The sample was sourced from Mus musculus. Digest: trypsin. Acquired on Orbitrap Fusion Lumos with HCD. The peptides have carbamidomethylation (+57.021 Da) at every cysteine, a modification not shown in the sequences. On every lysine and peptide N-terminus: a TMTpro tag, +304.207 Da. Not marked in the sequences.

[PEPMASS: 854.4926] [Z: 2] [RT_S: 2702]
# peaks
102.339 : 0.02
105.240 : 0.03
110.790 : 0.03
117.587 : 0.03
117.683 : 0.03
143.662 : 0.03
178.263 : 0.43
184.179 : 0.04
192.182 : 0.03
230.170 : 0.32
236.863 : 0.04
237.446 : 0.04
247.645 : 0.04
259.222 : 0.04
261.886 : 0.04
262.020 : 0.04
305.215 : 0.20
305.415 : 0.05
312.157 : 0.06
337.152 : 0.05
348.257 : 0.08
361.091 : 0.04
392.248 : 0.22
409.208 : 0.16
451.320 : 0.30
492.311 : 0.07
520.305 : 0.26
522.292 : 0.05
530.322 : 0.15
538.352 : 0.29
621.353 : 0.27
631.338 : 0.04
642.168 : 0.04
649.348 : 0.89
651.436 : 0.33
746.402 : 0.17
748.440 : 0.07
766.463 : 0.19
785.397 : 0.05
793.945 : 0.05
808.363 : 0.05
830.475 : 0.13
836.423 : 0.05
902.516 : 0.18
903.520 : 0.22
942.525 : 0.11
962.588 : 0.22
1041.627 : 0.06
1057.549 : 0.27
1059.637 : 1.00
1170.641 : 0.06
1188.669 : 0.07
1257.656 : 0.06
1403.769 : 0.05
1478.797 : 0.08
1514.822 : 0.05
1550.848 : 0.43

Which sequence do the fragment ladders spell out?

The precursor m/z of 854.4926 at charge 2+ translates to a neutral mass of 1706.971 Da.

y ladder from the C-terminus, baseline water + proton = 19.018:
y1 451.320: +432.302 = K(+304.21)
y2 538.352: +87.032 = S
y3 651.436: +113.084 = L/I
y4 766.463: +115.027 = D
y6 962.588: +196.125 = a gap, perhaps P + V
y7 1059.637: +97.049 = P
y8 1188.669: +129.032 = E
How far from the last y ion to MH+? 519.31 = a gap, perhaps N + T, or Q + S, after taking off the terminal +304.21

b ions in order from the N-terminus, measured from a proton (1.007):
b1 392.248: +391.241 = S with the terminal +304.21
b2 520.305: +128.057 = Q
b3 649.348: +129.043 = E
b4 746.402: +97.054 = P
b6 942.525: +196.123 = a gap, perhaps P + V
b7 1057.549: +115.024 = D
b8 1170.641: +113.092 = L/I
b9 1257.656: +87.015 = S
Remaining mass between the last b ion and MH+ - H2O: 432.31 = K(+304.21)

Together the steps give SQEP(196.123 Da)DLSK, with each open stretch written as its mass. L stands for leucine or isoleucine, which have the same mass.

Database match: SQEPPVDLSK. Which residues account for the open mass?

PV weighs 196.121, for the gap of 196.123.
The whole peptide comes to 1706.970 Da, against 1706.971 measured.

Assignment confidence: 99%
Labelled peaks:
mz,ion
305.215,whole tag
312.157,internal PVD
392.248,b1+
409.208,internal PPVD
451.320,y1+
492.311,a2+
520.305,b2+
522.292,internal PPVDL
530.322,y7++
538.352,y2+
621.353,a3+
631.338,b3-H2O+
649.348,b3+
651.436,y3+
746.402,b4+
766.463,y4+
942.525,b6+
962.588,y6+
1041.627,y7-H2O+
1057.549,b7+
1059.637,y7+
1170.641,b8+
1188.669,y8+
1257.656,b9+